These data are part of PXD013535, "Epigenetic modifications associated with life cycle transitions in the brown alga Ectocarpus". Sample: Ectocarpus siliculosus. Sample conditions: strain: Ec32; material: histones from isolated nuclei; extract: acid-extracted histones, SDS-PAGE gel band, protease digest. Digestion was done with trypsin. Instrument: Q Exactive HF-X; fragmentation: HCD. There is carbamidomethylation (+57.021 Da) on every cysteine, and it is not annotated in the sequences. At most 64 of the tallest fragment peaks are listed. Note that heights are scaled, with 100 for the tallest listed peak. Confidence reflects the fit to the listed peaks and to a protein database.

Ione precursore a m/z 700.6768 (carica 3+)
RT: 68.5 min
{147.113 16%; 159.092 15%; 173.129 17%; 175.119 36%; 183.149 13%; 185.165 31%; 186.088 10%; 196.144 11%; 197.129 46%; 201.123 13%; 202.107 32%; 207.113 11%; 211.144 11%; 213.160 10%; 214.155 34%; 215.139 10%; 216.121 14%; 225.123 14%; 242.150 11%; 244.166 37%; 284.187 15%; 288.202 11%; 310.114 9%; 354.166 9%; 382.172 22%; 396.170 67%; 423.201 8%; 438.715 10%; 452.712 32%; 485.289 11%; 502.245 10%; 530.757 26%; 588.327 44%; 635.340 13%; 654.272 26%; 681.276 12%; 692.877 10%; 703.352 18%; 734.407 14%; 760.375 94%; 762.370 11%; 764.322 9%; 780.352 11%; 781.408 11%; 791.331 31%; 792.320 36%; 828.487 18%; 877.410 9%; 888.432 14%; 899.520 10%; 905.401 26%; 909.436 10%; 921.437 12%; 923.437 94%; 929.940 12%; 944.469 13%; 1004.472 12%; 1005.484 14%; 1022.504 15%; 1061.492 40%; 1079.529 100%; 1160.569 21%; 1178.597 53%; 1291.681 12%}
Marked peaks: {"159.092": "imm(W)", "175.119": "y1+", "185.165": "int(LV-CO)", "213.160": "int(LV)", "214.155": "a2+", "225.123": "b2-NH3+", "242.150": "b2+", "288.202": "y2+", "310.114": "int(GDH)", "354.166": "b3-NH3+", "396.170": "b7-H2O++", "423.201": "int(GDHL)", "452.712": "b8-H2O++", "502.245": "b9-H2O++", "530.757": "b10-H2O++", "588.327": "y4+", "654.272": "b6-H2O+", "703.352": "y5+", "760.375": "y6+", "791.331": "b7-H2O+", "792.320": "b7-NH3+", "905.401": "b8-NH3+", "923.437": "y7+", "929.940": "y16++", "1004.472": "b9-NH3+", "1005.484": "y8-NH3+", "1022.504": "y8+", "1061.492": "b10-NH3+", "1079.529": "y9+", "1160.569": "b11-NH3+", "1178.597": "y10+", "1291.681": "y11+"}
Putative peptide: QLEEGDHLVGVYGDNWLR [99%]
Formula: C93H138N26O30; Intensity explained: 67%; Measured neutral mass: 2099.009 Da; Order not fixed by the main ion series: Q1-L2, E3-H7, N15-W16